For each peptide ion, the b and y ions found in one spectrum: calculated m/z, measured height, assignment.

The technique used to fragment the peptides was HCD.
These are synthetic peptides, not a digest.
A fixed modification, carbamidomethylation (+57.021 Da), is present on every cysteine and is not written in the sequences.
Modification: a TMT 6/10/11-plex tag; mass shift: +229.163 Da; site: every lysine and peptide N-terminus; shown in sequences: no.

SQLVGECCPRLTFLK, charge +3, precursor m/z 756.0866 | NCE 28
317.202;25.00 b1
376.276;46.00 y1
445.261;26.00 b2
489.360;18.99 y2
552.361;21.00 y7^2+
558.345;34.01 b3
632.376;6.00 y8^2+
636.428;21.00 y3
657.413;40.99 b4
708.850;25.00 b10^2+
712.391;100.00 y9^2+
714.435;15.00 b5
765.392;6.00 b11^2+
776.912;8.00 y10^2+
805.423;40.99 y11^2+
843.477;41.99 b6
850.560;15.00 y5
854.957;33.01 y12^2+
911.499;24.00 y13^2+
945.992;13.00 b14^2+
975.529;18.01 y14^2+
1003.508;9.00 b7
1163.539;12.00 b8

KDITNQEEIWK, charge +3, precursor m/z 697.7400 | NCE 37
294.218;3.00 b1^2+
351.731;100.00 b2^2+
376.276;52.98 y1
408.273;13.00 b3^2+
458.797;15.00 b4^2+
515.818;32.01 b5^2+
562.355;89.01 y2
579.848;32.01 b6^2+
587.428;5.00 b1
644.369;47.00 b7^2+
675.439;28.00 y3
695.382;5.00 y9^2+
702.455;16.00 b2
708.890;58.01 b8^2+
765.432;9.00 b9^2+
804.482;22.00 y4
815.539;6.00 b3
858.472;3.00 b10^2+
916.587;6.00 b4
933.524;16.00 y5
1030.630;10.00 b5
1061.583;5.00 y6
1175.626;4.00 y7
1276.673;4.00 y8
1389.758;5.00 y9
1416.773;8.00 b8
1529.858;2.00 b9

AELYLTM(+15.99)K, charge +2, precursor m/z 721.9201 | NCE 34
301.207;47.00 b1
376.276;40.99 y1
430.250;100.00 b2
523.311;11.00 y2
543.334;77.00 b3
624.359;20.00 y3
706.397;83.98 b4
737.443;16.00 y4
819.481;50.00 b5
900.506;14.00 y5
920.529;26.00 b6
1013.590;6.00 y6
1067.564;3.00 b7
1142.633;5.00 y7

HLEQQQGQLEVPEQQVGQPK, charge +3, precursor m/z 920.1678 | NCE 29
367.229;7.00 b1
369.211;2.00 b4^2+
376.276;7.00 y1
433.240;8.00 b5^2+
473.328;100.00 y2
480.313;8.00 b2
497.269;14.00 b6^2+
525.780;18.01 b7^2+
589.809;46.00 b8^2+
601.387;5.00 y3
609.356;13.00 b3
620.348;12.00 y9^2+
646.351;23.00 b9^2+
658.409;52.00 y4
669.883;3.00 y10^2+
710.873;26.00 b10^2+
737.414;16.00 b4
757.477;21.00 y5
760.407;4.00 b11^2+
865.473;20.00 b5
885.536;10.00 y6
993.531;17.00 b6
1013.594;5.00 y7
1050.553;11.00 b7
1142.637;3.00 y8
1178.612;15.00 b8
1239.689;56.98 y9
1291.696;8.00 b9
1338.758;4.00 y10
1420.738;27.00 b10
1467.800;2.00 y11
1519.807;28.00 b11